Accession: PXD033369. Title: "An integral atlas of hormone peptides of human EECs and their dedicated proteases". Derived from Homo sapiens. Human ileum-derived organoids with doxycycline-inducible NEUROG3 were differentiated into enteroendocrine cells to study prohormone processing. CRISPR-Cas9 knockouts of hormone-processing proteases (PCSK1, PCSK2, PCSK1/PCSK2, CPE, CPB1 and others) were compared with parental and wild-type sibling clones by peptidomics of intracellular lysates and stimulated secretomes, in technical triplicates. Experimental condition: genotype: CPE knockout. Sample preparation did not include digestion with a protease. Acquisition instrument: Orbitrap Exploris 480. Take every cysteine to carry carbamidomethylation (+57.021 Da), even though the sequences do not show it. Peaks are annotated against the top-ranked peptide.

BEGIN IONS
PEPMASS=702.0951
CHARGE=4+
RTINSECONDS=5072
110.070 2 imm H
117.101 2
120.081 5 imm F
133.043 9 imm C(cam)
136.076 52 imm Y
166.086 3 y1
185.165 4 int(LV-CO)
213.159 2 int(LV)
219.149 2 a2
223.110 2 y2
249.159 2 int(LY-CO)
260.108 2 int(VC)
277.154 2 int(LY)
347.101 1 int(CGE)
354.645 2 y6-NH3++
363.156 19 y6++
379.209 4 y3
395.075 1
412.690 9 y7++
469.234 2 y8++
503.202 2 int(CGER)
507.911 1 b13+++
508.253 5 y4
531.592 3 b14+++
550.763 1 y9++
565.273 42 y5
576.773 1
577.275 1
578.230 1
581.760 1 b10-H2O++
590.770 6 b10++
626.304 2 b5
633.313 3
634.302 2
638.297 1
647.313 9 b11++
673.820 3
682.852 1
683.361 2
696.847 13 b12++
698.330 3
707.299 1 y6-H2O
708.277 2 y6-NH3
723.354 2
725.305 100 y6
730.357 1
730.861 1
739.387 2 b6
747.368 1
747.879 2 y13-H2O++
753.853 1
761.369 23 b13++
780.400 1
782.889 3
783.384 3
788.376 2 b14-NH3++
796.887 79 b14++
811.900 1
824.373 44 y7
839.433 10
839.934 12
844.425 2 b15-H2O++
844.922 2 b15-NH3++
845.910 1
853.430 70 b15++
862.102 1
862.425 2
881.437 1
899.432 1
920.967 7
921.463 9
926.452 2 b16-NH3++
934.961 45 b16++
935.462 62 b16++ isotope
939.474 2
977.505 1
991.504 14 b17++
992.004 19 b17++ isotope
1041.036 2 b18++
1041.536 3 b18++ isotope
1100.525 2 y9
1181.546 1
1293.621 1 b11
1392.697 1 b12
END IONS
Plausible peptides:
1. FVNQHLCGSHLVEALYLVCGERGF	99%
Elemental formula: C125H189N35O35S2
Monoisotopic mass: 2804.3527 Da
Precursor error: -0.5 ppm
Matched intensity: 89%
Backbone bonds with an ion: 16 of 23
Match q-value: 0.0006
Order not fixed by the main ion series: F1-H5, C7-H10